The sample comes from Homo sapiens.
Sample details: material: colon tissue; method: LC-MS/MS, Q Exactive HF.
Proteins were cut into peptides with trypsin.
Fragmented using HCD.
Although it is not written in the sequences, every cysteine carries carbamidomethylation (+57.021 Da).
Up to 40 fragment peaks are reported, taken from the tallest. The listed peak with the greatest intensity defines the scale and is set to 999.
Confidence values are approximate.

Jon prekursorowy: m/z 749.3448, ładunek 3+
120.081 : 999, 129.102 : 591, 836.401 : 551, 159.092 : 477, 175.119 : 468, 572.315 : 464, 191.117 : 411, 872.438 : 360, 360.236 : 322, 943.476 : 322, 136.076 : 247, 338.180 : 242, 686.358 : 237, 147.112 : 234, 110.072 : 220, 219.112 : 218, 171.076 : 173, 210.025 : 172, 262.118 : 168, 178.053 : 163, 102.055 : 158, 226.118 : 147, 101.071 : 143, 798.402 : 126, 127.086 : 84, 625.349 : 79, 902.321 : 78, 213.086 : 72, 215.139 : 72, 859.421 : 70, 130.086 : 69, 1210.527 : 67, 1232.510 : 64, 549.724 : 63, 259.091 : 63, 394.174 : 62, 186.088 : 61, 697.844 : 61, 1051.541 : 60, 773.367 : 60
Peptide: MSQSHEDSLTSVAWNPDGKR with an M+1 precursor, 45%; MSQ(deam)SHEDSLTSVAWNPDGKR, 45%
Taxon: Homo sapiens; Neutral mass: 2245.013 Da (M+1 peak)
Assigned peaks, taking the likeliest candidate: y1 175.119, y3 360.236, y5 572.315, y6 686.358, y7 872.438, y8 943.476, imm. Q 101.071, imm. E 102.055, imm. H 110.072, imm. W 159.092